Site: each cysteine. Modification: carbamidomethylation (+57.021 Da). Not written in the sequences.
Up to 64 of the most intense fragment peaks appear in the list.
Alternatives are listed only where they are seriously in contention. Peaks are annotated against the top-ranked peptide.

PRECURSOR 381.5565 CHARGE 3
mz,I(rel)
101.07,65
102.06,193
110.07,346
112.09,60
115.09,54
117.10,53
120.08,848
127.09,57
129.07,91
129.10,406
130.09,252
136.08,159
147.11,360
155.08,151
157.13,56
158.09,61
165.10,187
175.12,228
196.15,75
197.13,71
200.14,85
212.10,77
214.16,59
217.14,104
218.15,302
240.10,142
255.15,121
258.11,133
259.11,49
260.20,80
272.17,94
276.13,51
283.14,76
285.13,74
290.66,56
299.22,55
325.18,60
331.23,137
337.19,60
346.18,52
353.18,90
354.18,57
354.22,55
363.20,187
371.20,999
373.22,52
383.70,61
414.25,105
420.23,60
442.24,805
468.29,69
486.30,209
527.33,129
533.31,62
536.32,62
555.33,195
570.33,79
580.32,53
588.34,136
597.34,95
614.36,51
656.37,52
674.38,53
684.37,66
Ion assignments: y1 (147.11) | y2 (218.15) | y3 (331.23) | y5 (588.34) | b3 (371.20) | b4 (442.24) | b5 (555.33) | b6 (684.37) | y1-H2O (129.10) | y1-NH3 (130.09) | y2-H2O (200.14) | y5-H2O (570.33) | b2-NH3++ (120.08) | b3-NH3 (354.18) | a4 (414.25) | a5 (527.33) | a6 (656.37) | EQ-H2O internal (240.10) | EQ internal (258.11) | imm Q (101.07) | imm E (102.06) | imm R-NH3 (112.09)
ID: RVDALEQIAK
Certainty: almost certain
Modifications: none | Precursor mass error: +1.9 ppm | Intensity explained: 59% | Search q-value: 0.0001 | Neutral mass: 1141.648 Da

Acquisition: The biological material was derived from Neurospora crassa. Experimental condition: strain: FGSC 2489; genotype: wild type; medium: Vogel's salts, pre-grown on 2% sucrose; treatment: D-xylose; dose: 2 mM; time: 2 minute. The proteins had been digested by trypsin. Measurements were performed with Q Exactive as the instrument.